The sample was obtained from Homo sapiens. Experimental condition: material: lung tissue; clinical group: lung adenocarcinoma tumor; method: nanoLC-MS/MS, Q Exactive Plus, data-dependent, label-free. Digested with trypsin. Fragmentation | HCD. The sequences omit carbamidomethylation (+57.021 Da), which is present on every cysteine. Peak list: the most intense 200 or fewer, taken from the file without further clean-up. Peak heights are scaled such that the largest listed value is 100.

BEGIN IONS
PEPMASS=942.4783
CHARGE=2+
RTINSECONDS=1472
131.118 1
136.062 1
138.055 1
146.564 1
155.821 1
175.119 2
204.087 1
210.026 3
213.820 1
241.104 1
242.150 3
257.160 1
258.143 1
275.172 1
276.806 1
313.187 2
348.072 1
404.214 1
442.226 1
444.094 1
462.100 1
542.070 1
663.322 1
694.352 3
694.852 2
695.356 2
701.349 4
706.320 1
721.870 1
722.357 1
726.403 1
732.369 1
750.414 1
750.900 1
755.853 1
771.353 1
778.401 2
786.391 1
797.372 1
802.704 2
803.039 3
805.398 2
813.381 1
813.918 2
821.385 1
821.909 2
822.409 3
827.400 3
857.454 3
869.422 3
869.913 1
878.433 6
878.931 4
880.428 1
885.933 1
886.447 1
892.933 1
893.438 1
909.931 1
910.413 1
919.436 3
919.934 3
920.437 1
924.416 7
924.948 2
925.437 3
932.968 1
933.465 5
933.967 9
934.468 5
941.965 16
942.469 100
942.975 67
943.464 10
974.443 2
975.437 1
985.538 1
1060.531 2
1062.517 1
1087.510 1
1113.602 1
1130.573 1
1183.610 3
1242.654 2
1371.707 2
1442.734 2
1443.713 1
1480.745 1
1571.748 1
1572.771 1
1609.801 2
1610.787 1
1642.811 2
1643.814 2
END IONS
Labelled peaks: y2 at 275.17; y3 at 404.21; y6 at 701.35; y7 at 857.45; y8 at 985.54; y9 at 1113.60; y10 at 1242.65; y11 at 1371.71; y12 at 1442.73; y12^2+ at 721.87; y13 at 1571.75; y13^2+ at 786.39; y14 at 1642.81; y14^2+ at 821.91; y15^2+ at 885.93; b2 at 242.15; b3 at 313.19; b4 at 442.23; b7 at 771.35; b10 at 1183.61; b13 at 1480.75; b14 at 1609.80; b14^2+ at 805.40; b15^2+ at 869.42; y2-H2O at 257.16; y2-NH3 at 258.14; y14-NH3^2+ at 813.38; b13-NH3^2+ at 732.37; p-H2O^2+ at 933.47; p-NH3^2+ at 933.97; y14^2+ iso1 at 822.41; p-NH3^2+ iso1 at 934.47; y14 iso1 at 1643.81
Candidates:
1. LQAEAEEQKRPAEEQK (0.99)
Modifications: none
Calculated mass: 1882.9385 Da
Mass error: +1.9 ppm
Source protein: LIM domain only protein 7 (LMO7, Q8WWI1)
Precursor neutral mass: 1882.942 Da